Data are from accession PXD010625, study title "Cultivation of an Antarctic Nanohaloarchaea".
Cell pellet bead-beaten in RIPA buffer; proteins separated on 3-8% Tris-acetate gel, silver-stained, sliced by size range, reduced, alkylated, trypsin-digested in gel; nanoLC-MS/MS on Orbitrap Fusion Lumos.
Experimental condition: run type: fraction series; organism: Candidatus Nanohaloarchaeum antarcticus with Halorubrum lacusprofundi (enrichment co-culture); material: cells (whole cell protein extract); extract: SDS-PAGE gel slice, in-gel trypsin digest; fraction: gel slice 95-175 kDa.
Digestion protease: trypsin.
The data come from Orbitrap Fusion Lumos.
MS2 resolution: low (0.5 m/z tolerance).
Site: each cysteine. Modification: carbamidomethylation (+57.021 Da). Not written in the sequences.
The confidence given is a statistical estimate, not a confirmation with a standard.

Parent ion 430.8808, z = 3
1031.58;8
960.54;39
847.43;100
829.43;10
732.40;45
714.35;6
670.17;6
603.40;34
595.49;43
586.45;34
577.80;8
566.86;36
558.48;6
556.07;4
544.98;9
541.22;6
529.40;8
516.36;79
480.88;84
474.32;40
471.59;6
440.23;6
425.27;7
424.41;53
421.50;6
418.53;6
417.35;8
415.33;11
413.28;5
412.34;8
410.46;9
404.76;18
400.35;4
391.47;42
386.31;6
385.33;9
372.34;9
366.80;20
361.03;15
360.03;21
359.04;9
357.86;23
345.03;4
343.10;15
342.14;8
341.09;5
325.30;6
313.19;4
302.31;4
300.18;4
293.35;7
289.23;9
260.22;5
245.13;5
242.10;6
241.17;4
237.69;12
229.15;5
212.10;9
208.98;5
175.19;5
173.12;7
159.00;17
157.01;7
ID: TGTALDEEGKNR (99%)
Formula: C51H87N17O22; Theoretical neutral mass: 1289.6212 Da; Mass error: -0.5 ppm; Explained intensity: 66%; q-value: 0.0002
Ions assigned:
175.19 → y1
289.23 → y2
417.35 → y3
474.32 → y4
237.69 → y4++
603.40 → y5
302.31 → y5++
732.40 → y6
366.80 → y6++
847.43 → y7
424.41 → y7++
960.54 → y8
480.88 → y8++
1031.58 → y9
516.36 → y9++
566.86 → y10++
595.49 → y11++
159.00 → b2
260.22 → b3
714.35 → y6-H2O
357.86 → y6-H2O++
829.43 → y7-H2O
415.33 → y7-H2O++
242.10 → b3-H2O
313.19 → b4-H2O